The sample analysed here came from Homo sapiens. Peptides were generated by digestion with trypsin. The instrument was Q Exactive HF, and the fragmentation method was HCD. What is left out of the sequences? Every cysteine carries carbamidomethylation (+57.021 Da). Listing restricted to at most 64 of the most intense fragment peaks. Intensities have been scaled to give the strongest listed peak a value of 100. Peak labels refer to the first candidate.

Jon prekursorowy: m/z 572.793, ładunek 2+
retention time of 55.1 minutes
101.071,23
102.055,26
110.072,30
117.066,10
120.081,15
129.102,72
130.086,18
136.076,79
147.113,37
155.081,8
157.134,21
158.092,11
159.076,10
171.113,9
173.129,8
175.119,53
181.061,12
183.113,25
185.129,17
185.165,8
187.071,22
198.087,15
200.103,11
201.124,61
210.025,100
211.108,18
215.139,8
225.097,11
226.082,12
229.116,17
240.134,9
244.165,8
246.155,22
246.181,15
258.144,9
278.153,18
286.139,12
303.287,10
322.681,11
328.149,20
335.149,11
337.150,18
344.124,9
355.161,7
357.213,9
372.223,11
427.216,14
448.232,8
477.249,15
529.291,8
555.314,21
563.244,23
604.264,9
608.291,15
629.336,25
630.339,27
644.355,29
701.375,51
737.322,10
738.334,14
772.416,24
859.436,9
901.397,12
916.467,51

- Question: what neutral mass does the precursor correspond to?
  1143.571 Da, which is the difference m/z − 1.00728 multiplied by 2.

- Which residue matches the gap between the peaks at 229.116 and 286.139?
  Observed 57.023, residue mass 57.021, matched to glycine (G).

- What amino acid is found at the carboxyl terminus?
  R (arginine).

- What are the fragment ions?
  175.119 (y1 +R); 335.149 (y2 +C); 448.232 (y3 +I); 644.355 (y5 +PV); 322.681 (y5^2); 701.375 (y6 +G); 772.416 (y7 +A); 859.436 (y8 +S); 916.467 (y9 +G); 229.116 (b2 +EV); 286.139 (b3 +G); 158.092 (y1-NH3); 529.291 (y4-H2O); 211.108 (b2-H2O); 355.161 (b4-H2O); 102.055 (a1); 201.124 (a2); 258.144 (a3)

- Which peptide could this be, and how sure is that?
  EVGSAGPVICR
ID confidence: firm

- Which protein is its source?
  Proton myo-inositol cotransporter (SLC2A13, Q96QE2), residues 305 to 315.